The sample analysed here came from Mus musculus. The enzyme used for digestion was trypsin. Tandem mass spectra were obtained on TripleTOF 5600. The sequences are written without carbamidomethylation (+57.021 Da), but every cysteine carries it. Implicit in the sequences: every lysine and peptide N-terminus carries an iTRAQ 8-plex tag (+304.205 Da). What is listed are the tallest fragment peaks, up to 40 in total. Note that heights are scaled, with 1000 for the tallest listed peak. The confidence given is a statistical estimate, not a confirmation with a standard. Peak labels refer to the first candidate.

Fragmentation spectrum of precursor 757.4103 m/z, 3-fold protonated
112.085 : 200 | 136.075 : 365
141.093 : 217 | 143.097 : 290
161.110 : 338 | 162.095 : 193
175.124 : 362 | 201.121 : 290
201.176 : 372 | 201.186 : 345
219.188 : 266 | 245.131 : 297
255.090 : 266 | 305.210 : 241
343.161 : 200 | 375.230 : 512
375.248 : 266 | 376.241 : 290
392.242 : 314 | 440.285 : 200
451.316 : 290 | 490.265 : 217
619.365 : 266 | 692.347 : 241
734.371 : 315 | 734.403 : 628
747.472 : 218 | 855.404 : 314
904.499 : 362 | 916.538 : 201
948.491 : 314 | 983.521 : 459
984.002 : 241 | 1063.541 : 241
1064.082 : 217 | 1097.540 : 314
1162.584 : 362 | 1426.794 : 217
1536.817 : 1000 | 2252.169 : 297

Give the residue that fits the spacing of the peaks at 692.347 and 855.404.
The two peaks differ by 163.057; this matches tyrosine (Y), residue mass 163.063.

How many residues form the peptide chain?
A total of 17 residues.

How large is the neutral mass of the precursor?
Applying (m/z − 1.00728) × 3 yields 2269.209 Da.

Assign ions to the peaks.
375.230 -> y3; 490.265 -> y4; 692.347 -> y6; 855.404 -> y7; 1097.540 -> y9; 1536.817 -> y13; 392.242 -> b1; 619.365 -> b3; 734.403 -> b4; 904.499 -> b6; 948.491 -> b14++; 343.161 -> LND internal; 112.085 -> imm R-NH3; 136.075 -> imm Y; 305.210 -> whole tag

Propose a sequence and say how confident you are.
SLNDLGLRELYAMDISR
ID confidence: 99%

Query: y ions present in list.
y3, y4, y6, y7, y9 and y13.

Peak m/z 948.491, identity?
The ion b14++ accounts for m/z 948.491: the first 14 residues (SLNDLGLRELYAMD), charge 2+.

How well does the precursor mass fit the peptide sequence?
The mass error is +2.1 ppm, as the calculated m/z is 757.4087.

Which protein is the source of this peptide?
Cordon-bleu protein-like 1 (Cobll1, Q3UMF0), residues 248 to 264.